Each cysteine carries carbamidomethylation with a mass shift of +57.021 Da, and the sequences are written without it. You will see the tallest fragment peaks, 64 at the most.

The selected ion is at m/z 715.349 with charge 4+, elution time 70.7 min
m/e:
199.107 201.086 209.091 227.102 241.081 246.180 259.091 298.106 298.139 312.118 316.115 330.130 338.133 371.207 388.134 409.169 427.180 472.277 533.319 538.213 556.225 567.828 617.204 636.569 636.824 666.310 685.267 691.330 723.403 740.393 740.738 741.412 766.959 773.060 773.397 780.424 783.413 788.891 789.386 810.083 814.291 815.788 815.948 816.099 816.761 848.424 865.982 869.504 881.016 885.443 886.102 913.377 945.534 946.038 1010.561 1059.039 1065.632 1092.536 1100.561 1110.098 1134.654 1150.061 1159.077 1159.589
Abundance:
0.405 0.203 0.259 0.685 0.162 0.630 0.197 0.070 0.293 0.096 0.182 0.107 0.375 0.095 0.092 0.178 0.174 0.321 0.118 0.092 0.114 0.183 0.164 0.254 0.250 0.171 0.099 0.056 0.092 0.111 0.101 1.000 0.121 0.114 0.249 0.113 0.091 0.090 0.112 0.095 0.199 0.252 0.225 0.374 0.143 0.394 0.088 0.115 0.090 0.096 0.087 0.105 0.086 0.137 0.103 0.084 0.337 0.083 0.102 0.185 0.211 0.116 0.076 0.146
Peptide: GEEPEAEEEEVAAKKS[Phospho]PVKPTAPEVK 99%
PTMs: phosphorylation on S16
Calculated monoisotopic mass: 2857.3634 Da
Neutral mass: 2857.367 Da
Labelled peaks: {"246.180": "y2", "472.277": "y4", "741.412": "y7", "371.207": "y7^2", "869.504": "y8", "1065.632": "y10", "533.319": "y10^2", "780.424": "y14^2", "815.948": "y15^2", "1059.039": "y19^2", "1159.077": "y21^2", "773.060": "y21^3", "848.424": "y23^3", "636.569": "y23^4", "316.115": "b3", "723.403": "y7-H2O", "1134.654": "y11-H3PO4", "567.828": "y11-H3PO4^2", "766.959": "y15-H3PO4^2", "881.016": "y17-H3PO4^2", "945.534": "y18-H3PO4^2", "1110.098": "y21-H3PO4^2", "1150.061": "y21-H2O^2", "298.106": "b3-H2O", "199.107": "int. PT", "201.086": "int. EA", "209.091": "int. EP-H2O", "227.102": "int. EP", "241.081": "int. EE-H2O", "259.091": "int. EE", "298.139": "int. PEA", "312.118": "int. EAE-H2O", "330.130": "int. EAE", "388.134": "int. EEE", "427.180": "int. EPEA", "556.225": "int. PEAEE", "685.267": "int. PEAEEE", "636.824": "y23^4 iso1", "773.397": "y21^3 iso1", "946.038": "y18-H3PO4^2 iso1"}

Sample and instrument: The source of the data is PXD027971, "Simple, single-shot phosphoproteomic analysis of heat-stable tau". Organisms in this study: Macaca mulatta and Rattus norvegicus. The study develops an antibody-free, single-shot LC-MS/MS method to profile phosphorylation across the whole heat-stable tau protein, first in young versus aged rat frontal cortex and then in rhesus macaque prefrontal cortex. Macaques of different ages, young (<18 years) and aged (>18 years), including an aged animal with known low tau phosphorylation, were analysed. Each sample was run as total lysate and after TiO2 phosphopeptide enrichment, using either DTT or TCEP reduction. Experimental condition: material: dorsolateral prefrontal cortex; time: 28.6 years of age; age group: aged; extract: heat-stable fraction, TiO2 phosphopeptide enrichment. Cleavage enzyme: trypsin. Note that the instrument was Q Exactive.